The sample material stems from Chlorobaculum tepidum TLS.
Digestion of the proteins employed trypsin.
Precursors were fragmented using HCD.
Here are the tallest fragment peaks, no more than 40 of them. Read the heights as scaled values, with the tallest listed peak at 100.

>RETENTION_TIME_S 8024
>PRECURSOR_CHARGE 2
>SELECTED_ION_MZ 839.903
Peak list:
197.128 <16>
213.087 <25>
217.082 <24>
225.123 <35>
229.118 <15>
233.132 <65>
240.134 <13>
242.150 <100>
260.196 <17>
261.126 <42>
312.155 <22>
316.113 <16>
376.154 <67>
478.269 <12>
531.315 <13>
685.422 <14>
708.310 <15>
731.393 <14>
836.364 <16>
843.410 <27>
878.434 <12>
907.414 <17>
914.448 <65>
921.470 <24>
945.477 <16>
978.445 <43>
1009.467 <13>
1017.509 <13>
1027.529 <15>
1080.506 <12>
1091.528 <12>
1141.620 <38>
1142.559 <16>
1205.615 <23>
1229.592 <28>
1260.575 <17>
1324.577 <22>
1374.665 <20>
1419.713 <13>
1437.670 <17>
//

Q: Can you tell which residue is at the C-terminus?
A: That is lysine (K).

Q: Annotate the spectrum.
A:
y2 +LK 260.196
y5 +AEA 531.315
y7 +AE 731.393
y8 +M(ox) 878.434
y9 +M 1009.467
y10 +A 1080.506
y12 +DE 1324.577
y13 +I 1437.670
b2 +LQ 242.150
y9-CH4SO 945.477
y12-CH4SO 1260.575
b2-NH3 225.123
internal DEA 316.113

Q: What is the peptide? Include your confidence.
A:
  LQIDEAMM(ox)AEAEALK (95%)
Further peaks fit a co-eluting peptide: M(ox)IDVGGGIGDISAAM(ox)LK (2+), giving b2 261.126, b3 376.154, y4 478.269, y9 921.470, y13 1205.615, y15 1419.713